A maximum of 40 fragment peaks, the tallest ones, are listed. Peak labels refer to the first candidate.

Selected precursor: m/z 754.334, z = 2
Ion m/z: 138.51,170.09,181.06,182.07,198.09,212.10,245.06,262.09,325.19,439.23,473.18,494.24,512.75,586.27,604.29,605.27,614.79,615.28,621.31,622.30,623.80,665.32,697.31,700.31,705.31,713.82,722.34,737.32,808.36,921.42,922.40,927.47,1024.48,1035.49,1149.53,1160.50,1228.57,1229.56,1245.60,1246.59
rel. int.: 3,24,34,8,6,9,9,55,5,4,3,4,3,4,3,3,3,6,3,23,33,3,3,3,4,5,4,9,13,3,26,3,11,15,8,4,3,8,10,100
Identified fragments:
494.24 → y4
622.30 → y5
737.32 → y6
808.36 → y7
922.40 → y8
1035.49 → y9
1149.53 → y10
1246.59 → y11
623.80 → y11^2+
697.31 → y12^2+
262.09 → b2
473.18 → b4
586.27 → b5
700.31 → b6
605.27 → y5-NH3
1228.57 → y11-H2O
1229.56 → y11-NH3
614.79 → y11-H2O^2+
615.28 → y11-NH3^2+
665.32 → y12-CH4SO^2+
198.09 → b2-CH4SO
245.06 → b2-NH3
722.34 → parent-CH4SO^2+
212.10 → PN internal
325.19 → PNL internal
439.23 → PNLN internal
Rank 1: NM(+15.99)PNLNADQRN(+0.98)GF (fairly confident)
Modified residues: oxidation on M2 and deamidation on N11; Chemical formula: C61H94N20O23S; Monoisotopic mass: 1506.6521 Da; Bond coverage: 9 of 12; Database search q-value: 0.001; Protein match: Immunoglobulin G-binding protein A (spa, P38507); Protein positions: 52-64; Residues the ladder does not order: R10-F13

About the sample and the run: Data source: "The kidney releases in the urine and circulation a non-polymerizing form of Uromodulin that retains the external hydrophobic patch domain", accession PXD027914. The sample was taken from Homo sapiens. Sample details: method: Orbitrap Fusion Lumos, chymotrypsin digest, EThcD. Proteins were proteolysed with chymotrypsin. For these spectra the fragmentation method was HCD.